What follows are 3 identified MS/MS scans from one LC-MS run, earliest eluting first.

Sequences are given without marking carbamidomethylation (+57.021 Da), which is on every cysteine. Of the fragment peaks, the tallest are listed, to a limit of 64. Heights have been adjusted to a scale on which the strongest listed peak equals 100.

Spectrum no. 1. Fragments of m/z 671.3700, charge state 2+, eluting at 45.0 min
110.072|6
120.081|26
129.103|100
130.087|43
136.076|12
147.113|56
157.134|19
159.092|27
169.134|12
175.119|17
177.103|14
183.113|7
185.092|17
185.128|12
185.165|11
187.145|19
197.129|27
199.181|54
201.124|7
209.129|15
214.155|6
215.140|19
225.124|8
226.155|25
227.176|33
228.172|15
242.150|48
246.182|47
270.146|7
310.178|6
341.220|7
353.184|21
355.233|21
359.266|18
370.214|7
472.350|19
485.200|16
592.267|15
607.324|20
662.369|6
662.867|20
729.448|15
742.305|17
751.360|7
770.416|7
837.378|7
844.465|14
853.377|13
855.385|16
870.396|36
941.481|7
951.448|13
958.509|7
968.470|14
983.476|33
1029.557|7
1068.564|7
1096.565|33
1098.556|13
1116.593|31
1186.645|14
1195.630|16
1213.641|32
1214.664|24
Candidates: {"KPSANDQELLVK": "99%"}
Molecular formula: C58H100N16O20; Taxon: Homo sapiens; Measured neutral mass: 1340.725 Da
Annotation: [(129.10, "y1-H2O"), (130.09, "y1-NH3"), (147.11, "y1"), (185.09, "int PS"), (199.18, "int LL-CO"), (209.13, "b2-NH3"), (226.16, "b2"), (227.18, "int LL"), (228.17, "y2-H2O"), (246.18, "y2"), (359.27, "y3"), (472.35, "y4"), (485.20, "int PSAND"), (607.32, "y11++"), (662.37, "p-H2O++"), (662.87, "p-NH3++"), (729.45, "y6"), (844.47, "y7"), (853.38, "b8-NH3"), (870.40, "b8"), (941.48, "y8-NH3"), (958.51, "y8"), (983.48, "b9"), (1029.56, "y9"), (1068.56, "a10"), (1096.57, "b10"), (1116.59, "y10"), (1195.63, "b11"), (1213.64, "y11")]

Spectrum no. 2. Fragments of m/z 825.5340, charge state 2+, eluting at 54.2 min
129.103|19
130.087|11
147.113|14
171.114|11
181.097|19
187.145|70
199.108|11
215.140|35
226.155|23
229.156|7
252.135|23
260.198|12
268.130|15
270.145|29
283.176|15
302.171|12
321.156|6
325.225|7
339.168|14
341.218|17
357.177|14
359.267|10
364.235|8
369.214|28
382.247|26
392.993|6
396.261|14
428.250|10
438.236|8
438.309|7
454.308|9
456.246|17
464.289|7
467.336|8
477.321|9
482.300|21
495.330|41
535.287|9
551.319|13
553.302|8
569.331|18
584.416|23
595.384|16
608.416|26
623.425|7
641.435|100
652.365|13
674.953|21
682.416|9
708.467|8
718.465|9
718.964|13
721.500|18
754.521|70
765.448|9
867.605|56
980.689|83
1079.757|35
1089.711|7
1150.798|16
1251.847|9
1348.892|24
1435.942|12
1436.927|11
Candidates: {"TLSPTAVLILGPKVIK": "99%"}
Molecular formula: C78H140N18O20; Taxon: Homo sapiens; Measured neutral mass: 1649.053 Da
Annotation: [(129.10, "y1-H2O"), (130.09, "y1-NH3"), (147.11, "y1"), (171.11, "int AV"), (181.10, "int PT-H2O"), (187.15, "a2"), (199.11, "int PT"), (215.14, "b2"), (226.16, "int PK"), (252.14, "int PTA-H2O"), (260.20, "y2"), (270.15, "int PTA"), (283.18, "int GPK"), (302.17, "b3"), (325.23, "int PKV"), (357.18, "int SPTA"), (359.27, "y3"), (369.21, "int PTAV"), (382.25, "int GPKV"), (396.26, "int LGPK"), (438.31, "int PKVI"), (482.30, "int PTAVL"), (553.30, "b6-H2O"), (584.42, "y5"), (595.38, "int PTAVLI"), (641.44, "y6"), (652.37, "b7-H2O"), (674.95, "y13++"), (718.47, "y14++"), (718.96, "y14++ isotope"), (754.52, "y7"), (765.45, "b8-H2O"), (867.61, "y8"), (980.69, "y9"), (1079.76, "y10"), (1150.80, "y11"), (1251.85, "y12"), (1348.89, "y13"), (1435.94, "y14")]

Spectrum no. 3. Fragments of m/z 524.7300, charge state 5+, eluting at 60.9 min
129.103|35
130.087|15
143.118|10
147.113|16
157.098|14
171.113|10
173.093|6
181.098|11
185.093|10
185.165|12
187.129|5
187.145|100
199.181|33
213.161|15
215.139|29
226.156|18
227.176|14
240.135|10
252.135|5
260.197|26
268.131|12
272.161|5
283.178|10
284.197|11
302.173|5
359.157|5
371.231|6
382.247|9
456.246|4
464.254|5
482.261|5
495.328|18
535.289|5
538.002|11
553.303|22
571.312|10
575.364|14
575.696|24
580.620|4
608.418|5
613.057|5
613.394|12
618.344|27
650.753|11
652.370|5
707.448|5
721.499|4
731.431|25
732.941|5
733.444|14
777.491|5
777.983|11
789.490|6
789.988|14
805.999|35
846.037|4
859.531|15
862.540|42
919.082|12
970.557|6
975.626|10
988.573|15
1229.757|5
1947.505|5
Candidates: {"TLSPTAVLILGPKVIKEKLTQELK": "99%"}
Molecular formula: C121H215N29O34; Taxon: Homo sapiens; Measured neutral mass: 2618.614 Da
Annotation: [(129.10, "y1-H2O"), (130.09, "y1-NH3"), (143.12, "int AV-CO"), (147.11, "y1"), (157.10, "int SP-CO"), (171.11, "int AV"), (173.09, "int TA"), (185.09, "int SP"), (185.17, "int VL-CO"), (187.15, "a2"), (199.18, "int LI-CO"), (213.16, "int VL"), (215.14, "b2"), (226.16, "int PK"), (227.18, "int LI"), (260.20, "y2"), (272.16, "int TAV"), (283.18, "int GPK"), (284.20, "int AVL"), (302.17, "b3"), (359.16, "int TQE"), (371.23, "y3-H2O"), (382.25, "int GPKV"), (482.26, "b5-H2O"), (553.30, "b6-H2O"), (571.31, "b6"), (575.36, "y15+++"), (575.70, "y15+++ isotope"), (613.06, "y16+++"), (618.34, "y5"), (650.75, "y17+++"), (652.37, "b7-H2O"), (707.45, "y19+++"), (731.43, "y6"), (777.49, "y13++"), (806.00, "y14++"), (859.53, "y7"), (862.54, "y15++"), (919.08, "y16++"), (970.56, "y8-H2O"), (975.63, "y17++"), (988.57, "y8"), (1229.76, "y10")]

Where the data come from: Species of origin: Homo sapiens. Fragmentation type: HCD.